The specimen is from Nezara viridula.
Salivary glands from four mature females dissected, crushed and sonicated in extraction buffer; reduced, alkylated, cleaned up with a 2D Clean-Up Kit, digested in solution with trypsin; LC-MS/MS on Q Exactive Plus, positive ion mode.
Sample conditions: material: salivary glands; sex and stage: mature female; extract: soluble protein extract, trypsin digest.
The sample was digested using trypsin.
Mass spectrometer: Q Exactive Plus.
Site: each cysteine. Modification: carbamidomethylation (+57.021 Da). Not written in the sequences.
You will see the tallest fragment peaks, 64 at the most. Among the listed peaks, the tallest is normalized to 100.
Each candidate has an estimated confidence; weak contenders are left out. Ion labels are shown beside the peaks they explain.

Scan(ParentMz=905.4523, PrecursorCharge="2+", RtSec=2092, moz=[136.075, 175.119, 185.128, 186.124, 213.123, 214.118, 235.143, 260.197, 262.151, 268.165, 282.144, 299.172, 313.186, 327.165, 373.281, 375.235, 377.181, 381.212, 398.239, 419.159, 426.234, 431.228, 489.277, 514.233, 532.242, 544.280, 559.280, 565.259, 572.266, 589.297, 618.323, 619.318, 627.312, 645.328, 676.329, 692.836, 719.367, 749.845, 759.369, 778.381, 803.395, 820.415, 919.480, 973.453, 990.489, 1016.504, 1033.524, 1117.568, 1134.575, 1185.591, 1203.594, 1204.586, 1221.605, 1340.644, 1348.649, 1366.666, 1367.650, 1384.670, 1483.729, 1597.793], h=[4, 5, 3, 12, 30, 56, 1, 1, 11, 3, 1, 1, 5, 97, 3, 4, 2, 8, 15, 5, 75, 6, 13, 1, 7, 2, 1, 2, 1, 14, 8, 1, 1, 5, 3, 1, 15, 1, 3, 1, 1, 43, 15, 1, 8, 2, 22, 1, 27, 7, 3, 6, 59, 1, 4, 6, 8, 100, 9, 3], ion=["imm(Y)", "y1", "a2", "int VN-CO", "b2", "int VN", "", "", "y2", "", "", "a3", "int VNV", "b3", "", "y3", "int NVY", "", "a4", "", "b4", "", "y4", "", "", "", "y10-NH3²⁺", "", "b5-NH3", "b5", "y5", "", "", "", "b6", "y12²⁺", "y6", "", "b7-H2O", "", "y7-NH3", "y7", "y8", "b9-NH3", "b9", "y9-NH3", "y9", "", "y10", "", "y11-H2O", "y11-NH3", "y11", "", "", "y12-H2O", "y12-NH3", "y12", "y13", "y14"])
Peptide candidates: {"(ac)-AVNVYSTNVTTENLSR": "99%"}
PTMs: acetylation on the N-terminus | Calculated monoisotopic mass: 1808.8905 Da | Intensity explained: 92% | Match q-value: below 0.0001 | Observed mass: 1808.890 Da | Stretches of unproven order: A1-V2